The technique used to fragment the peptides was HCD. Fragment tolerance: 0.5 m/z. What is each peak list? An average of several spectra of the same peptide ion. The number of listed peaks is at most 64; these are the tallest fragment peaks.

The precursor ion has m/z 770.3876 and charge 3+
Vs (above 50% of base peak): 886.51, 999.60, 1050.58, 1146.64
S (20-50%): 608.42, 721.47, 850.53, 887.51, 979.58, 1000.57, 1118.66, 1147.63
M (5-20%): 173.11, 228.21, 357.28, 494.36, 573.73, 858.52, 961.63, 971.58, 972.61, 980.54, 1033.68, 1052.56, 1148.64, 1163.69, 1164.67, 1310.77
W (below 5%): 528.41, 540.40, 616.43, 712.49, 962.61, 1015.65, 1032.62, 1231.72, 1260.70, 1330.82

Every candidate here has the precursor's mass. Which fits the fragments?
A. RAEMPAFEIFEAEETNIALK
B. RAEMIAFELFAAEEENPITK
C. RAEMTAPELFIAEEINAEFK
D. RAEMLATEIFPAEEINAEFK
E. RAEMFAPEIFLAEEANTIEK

Best fit: C
Series b and y, matched ions: 3 for A, 2 for B, 16 for C, 11 for D and 2 for E.

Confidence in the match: secure
Fragment matches:
- 228.21: b2
- 357.28: b3
- 494.36: y4
- 573.73: b10^2 or y10-H2O^2
- 608.42: y5
- 721.47: y6
- 850.53: y7
- 858.52: a8
- 886.51: b8
- 887.51: b8 iso1
- 961.63: y8-H2O
- 971.58: a9
- 979.58: y8
- 980.54: y8 iso1
- 999.60: b9
- 1000.57: b9 iso1
- 1050.58: y9
- 1118.66: a10
- 1146.64: b10
- 1147.63: b10 iso1
- 1163.69: y10
- 1164.67: y10 iso1
- 1231.72: a11
- 1310.77: y11
- 1330.82: b12